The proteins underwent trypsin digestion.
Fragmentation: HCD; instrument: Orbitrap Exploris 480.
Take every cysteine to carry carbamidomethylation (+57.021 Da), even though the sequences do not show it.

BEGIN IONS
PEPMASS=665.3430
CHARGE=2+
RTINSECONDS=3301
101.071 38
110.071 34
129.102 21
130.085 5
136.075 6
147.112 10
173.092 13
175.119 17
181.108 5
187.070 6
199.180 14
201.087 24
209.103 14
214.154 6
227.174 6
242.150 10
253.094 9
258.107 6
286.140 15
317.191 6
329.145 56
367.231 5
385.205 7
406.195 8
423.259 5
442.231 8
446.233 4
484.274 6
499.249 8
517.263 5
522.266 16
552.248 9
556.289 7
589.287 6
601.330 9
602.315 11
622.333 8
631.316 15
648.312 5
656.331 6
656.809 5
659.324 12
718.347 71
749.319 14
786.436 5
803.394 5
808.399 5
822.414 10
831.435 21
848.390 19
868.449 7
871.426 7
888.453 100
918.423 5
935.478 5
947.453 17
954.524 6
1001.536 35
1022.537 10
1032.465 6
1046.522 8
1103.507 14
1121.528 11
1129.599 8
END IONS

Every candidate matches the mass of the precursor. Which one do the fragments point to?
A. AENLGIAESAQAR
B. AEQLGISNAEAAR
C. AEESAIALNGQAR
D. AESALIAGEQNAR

Candidate B: AEQLGISNAEAAR. Per candidate, the matched b and y ions number 3 for A, 13 for B, 3 for C and 3 for D.

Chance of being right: 99%
Identified fragments: {"101.071": "immonium Q", "173.092": "a2", "175.119": "y1", "201.087": "b2", "214.154": "int. QL-CO", "242.150": "int. QL", "258.107": "int. EQ", "317.191": "y3", "329.145": "b3", "442.231": "b4", "446.233": "y4", "499.249": "b5", "556.289": "y11-H2O 2+", "631.316": "y6", "656.331": "precursor-H2O 2+", "718.347": "y7", "831.435": "y8", "871.426": "y9-NH3", "888.453": "y9", "1001.536": "y10", "1129.599": "y11"}